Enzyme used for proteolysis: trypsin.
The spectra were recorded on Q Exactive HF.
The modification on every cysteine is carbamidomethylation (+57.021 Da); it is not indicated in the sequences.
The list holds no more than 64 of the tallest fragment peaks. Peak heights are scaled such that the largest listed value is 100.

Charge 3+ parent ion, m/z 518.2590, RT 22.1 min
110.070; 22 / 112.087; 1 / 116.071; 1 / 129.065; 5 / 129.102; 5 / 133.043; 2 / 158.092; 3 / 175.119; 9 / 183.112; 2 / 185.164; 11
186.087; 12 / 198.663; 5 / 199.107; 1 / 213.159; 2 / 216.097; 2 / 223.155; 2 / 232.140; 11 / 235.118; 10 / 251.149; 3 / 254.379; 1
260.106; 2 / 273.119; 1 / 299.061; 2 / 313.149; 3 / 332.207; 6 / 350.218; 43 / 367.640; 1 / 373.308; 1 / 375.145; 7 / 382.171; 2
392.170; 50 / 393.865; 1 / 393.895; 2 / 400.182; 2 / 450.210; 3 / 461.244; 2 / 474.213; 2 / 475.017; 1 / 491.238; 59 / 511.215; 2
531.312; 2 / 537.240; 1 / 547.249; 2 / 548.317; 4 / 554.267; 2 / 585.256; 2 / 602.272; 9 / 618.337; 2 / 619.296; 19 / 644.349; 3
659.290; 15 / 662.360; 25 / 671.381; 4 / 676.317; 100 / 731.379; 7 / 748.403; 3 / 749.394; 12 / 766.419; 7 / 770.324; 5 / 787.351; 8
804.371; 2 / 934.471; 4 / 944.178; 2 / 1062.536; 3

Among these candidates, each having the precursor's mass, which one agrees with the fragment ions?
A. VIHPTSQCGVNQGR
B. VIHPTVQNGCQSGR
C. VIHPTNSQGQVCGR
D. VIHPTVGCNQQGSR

C
A count of matched b and y ions gives 6 for A, 6 for B, 15 for C and 5 for D.

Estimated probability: 99%
Identified fragments: 110.070: Imm-H | 112.087: Imm-R-NH3 | 133.043: Imm-C(cam) | 158.092: y1-NH3+ | 175.119: y1+ | 185.164: a2+ | 186.087: int(QG) | 199.107: int(PT) | 213.159: b2+ | 216.097: int(TN) | 223.155: int(IH-CO) | 232.140: y2+ | 235.118: int(HP) | 251.149: int(IH) | 260.106: int(VC) | 273.119: int(SQG) | 313.149: int(PTN) | 332.207: b3-H2O+ | 350.218: b3+ | 375.145: y3-NH3+ | 392.170: y3+ | 400.182: int(PTNS) | 450.210: int(HPTN) | 474.213: y4-NH3+ | 491.238: y4+ | 548.317: b5+ | 602.272: y11++ | 619.296: y5+ | 644.349: b6-H2O+ | 659.290: y6-NH3+ | 662.360: b6+ | 676.317: y6+ | 731.379: b7-H2O+ | 749.394: b7+ | 787.351: y7-NH3+ | 804.371: y7+ | 934.471: b9+ | 1062.536: b10+